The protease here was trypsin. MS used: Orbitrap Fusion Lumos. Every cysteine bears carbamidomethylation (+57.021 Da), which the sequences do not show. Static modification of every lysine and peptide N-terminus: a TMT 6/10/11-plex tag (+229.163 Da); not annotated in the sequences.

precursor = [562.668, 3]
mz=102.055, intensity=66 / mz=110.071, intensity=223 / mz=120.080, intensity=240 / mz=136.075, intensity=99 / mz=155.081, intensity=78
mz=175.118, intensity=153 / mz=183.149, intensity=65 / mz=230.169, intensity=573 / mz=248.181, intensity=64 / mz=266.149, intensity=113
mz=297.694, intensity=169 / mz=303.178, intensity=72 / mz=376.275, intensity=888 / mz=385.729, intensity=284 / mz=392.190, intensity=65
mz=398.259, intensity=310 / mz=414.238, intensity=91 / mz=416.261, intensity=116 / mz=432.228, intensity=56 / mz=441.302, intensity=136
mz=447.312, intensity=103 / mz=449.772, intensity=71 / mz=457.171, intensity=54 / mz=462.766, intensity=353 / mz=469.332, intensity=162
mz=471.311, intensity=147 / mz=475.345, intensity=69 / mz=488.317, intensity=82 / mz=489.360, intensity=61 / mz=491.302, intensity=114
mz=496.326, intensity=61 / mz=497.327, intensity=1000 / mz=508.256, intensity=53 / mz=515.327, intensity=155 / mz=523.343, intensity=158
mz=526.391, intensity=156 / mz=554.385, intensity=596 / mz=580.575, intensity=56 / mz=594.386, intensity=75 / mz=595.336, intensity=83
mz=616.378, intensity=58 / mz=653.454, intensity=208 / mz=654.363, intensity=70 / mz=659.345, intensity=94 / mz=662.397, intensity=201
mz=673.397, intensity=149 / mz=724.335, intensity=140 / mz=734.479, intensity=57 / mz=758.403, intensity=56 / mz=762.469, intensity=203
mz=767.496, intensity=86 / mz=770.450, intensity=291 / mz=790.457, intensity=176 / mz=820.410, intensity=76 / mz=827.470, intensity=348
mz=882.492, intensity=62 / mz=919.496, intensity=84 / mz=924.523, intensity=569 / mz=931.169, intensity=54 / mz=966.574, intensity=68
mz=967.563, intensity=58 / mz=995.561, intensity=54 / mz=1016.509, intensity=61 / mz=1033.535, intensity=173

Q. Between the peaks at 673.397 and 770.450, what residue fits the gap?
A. The gap amounts to 97.053; the matching residue is proline (P) at residue mass 97.053.

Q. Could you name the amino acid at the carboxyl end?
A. Arginine (R)

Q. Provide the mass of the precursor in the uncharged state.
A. In daltons, 1684.982, from (m/z − 1.00728) × 3.

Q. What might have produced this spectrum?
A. PAVPPAPGPGQVTLR
Match confidence: almost certain, 99%

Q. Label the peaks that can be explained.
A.
175.118: y1
230.169: tag ion
266.149: int PPA
385.729: y7++
398.259: b2
414.238: y8++
462.766: y9++
469.332: a3
488.317: y4
497.327: b3
595.336: y12++
616.378: y5
673.397: y6
734.479: a6
762.469: b6
770.450: y7
827.470: y8
924.523: y9
995.561: y10

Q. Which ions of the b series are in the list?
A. b2, b3 and b6.